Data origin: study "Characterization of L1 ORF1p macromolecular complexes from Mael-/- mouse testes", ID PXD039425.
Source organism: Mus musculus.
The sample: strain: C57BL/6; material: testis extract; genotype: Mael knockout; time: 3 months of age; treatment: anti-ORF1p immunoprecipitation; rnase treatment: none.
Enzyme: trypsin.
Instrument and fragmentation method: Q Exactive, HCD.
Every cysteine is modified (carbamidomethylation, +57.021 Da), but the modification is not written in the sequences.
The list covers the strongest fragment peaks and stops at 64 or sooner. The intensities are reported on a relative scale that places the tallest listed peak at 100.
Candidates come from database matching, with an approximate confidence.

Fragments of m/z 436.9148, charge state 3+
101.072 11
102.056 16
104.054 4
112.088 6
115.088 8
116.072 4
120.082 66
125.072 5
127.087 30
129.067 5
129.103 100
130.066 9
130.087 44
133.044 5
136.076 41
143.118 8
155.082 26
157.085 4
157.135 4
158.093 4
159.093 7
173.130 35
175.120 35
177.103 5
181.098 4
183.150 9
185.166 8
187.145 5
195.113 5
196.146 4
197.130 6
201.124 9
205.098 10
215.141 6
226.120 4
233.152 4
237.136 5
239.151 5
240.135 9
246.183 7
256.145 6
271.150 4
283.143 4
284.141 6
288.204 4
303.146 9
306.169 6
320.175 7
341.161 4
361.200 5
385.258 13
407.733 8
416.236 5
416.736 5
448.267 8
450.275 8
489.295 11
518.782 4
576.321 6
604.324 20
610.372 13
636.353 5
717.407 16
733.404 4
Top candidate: YRKQPWGFVK
Probability correct: 99%
Could also be: -
PTMs: none
Elemental formula: C64H93N17O13
Calculated mass: 1307.7139 Da
Mass error: +6.6 ppm
Intensity explained: 44%
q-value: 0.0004
Ions assigned:
101.072 11 immonium Q
102.056 16 ?
104.054 4 ?
112.088 6 immonium R-NH3
115.088 8 ?
116.072 4 ?
120.082 66 immonium F
125.072 5 ?
127.087 30 ?
129.067 5 ?
129.103 100 y1-H2O
130.066 9 ?
130.087 44 y1-NH3
133.044 5 ?
136.076 41 immonium Y
143.118 8 ?
155.082 26 ?
157.085 4 ?
157.135 4 ?
158.093 4 ?
159.093 7 immonium W
173.130 35 ?
175.120 35 ?
177.103 5 ?
181.098 4 ?
183.150 9 ?
185.166 8 ?
187.145 5 ?
195.113 5 ?
196.146 4 ?
197.130 6 y3^2+
201.124 9 ?
205.098 10 ?
215.141 6 ?
226.120 4 ?
233.152 4 ?
237.136 5 ?
239.151 5 ?
240.135 9 ?
246.183 7 y2
256.145 6 ?
271.150 4 ?
283.143 4 ?
284.141 6 ?
288.204 4 ?
303.146 9 b2-NH3
306.169 6 ?
320.175 7 b2
341.161 4 int. PWG
361.200 5 ?
385.258 13 ?
407.733 8 ?
416.236 5 ?
416.736 5 ?
448.267 8 b3
450.275 8 y4
489.295 11 ?
518.782 4 ?
576.321 6 b4
604.324 20 ?
610.372 13 ?
636.353 5 y5
717.407 16 ?
733.404 4 y6